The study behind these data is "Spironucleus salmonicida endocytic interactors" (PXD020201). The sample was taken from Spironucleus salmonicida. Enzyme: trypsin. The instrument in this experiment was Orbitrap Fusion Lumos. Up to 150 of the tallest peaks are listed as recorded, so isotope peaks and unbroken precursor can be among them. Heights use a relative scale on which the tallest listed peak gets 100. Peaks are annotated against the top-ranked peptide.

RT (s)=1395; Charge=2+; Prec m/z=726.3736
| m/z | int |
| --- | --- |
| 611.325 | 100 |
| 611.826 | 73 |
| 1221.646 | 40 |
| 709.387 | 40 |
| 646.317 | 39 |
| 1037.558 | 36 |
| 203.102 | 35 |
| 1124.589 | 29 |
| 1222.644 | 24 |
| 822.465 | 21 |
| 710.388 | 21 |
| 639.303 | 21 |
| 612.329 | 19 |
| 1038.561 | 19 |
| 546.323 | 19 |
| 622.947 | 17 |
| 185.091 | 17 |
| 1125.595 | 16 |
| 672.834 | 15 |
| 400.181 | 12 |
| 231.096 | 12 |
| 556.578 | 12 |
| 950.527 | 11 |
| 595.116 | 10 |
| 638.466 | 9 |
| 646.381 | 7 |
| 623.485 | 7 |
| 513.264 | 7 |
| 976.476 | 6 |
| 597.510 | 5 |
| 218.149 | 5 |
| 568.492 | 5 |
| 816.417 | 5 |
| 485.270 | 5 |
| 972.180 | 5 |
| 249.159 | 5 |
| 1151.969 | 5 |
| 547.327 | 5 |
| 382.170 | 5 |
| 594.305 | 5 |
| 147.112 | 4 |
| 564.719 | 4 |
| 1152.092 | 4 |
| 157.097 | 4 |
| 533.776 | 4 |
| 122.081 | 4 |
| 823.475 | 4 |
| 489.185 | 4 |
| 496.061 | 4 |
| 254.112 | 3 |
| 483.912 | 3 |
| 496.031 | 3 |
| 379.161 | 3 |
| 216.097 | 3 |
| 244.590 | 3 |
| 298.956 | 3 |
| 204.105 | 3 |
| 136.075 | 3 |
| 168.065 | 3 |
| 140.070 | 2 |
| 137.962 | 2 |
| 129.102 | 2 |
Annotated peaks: y1-H2O at 129.102; imm Y at 136.075; y1 at 147.112; int(PS-CO) at 157.097; int(PS) at 185.091; a2 at 203.102; a2 isotope at 204.105; int(SQ) at 216.097; y2 at 218.149; b2 at 231.096; int(YSQ) at 379.161; int(PSSQ) at 400.181; int(PSSQI) at 513.264; y5 at 546.323; y5 isotope at 547.327; y11++ at 611.325; y11++ isotope at 611.826; y11++ 2nd isotope at 612.329; y6 at 709.387; y6 isotope at 710.388; y7 at 822.465; y7 isotope at 823.475; y8 at 950.527; y9 at 1037.558; y9 isotope at 1038.561; y10 at 1124.589; y10 isotope at 1125.595; y11 at 1221.646; y11 isotope at 1222.644
Candidate peptides:
- TEPSSQIYSQLAK [secure, 99%]
Mods: none
Molecular formula: C63H102N16O23
Monoisotopic mass: 1450.7304 Da
Source protein: Uncharacterized protein (SS50377_15706, V6LJ77)
Residues whose order the peaks leave open: T1-E2, S9-L11